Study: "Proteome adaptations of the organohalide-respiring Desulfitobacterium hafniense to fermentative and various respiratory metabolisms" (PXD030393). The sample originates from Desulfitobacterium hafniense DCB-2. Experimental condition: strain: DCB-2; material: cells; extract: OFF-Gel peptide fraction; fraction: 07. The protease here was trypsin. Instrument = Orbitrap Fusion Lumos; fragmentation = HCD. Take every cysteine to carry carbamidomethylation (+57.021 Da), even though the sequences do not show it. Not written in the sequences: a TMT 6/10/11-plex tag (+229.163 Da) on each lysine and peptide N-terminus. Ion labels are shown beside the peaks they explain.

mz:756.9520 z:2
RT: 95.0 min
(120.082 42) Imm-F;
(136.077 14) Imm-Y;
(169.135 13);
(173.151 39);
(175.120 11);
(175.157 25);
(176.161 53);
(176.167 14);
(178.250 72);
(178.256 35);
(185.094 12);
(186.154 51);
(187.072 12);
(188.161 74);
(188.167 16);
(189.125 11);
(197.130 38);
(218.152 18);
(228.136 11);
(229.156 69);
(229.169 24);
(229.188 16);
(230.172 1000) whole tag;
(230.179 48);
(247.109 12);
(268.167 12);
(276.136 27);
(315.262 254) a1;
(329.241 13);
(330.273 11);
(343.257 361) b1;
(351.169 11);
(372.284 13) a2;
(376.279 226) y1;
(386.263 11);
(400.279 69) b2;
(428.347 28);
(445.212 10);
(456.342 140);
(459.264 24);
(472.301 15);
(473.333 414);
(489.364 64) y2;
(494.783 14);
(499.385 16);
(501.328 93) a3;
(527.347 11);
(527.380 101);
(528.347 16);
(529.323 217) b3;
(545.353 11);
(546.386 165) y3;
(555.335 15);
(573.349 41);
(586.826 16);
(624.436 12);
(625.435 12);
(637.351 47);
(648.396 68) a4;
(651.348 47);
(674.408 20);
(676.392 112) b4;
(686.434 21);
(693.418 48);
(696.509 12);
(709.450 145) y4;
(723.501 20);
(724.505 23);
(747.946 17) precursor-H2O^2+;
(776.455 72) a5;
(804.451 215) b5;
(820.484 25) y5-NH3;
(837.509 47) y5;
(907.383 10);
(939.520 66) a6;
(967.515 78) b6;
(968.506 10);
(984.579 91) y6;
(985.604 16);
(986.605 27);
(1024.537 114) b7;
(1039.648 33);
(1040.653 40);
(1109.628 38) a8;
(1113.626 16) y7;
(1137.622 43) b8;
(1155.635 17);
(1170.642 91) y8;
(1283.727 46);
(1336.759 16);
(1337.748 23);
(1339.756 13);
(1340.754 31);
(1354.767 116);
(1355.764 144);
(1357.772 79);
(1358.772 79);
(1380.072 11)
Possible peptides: {"LGEFQYGLK": "99%"}
Molecular formula: C66[13C]8H115N13[15N]2O18
Error: +9.3 ppm
Matched intensity: 59%
Backbone bonds with an ion: 8 of 8
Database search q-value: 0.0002
Protein: DNA topoisomerase (Dhaf_3236, B8G1K2)
Location: 75-83
Neutral mass: 1511.889 Da
Order not shown by the fragments: none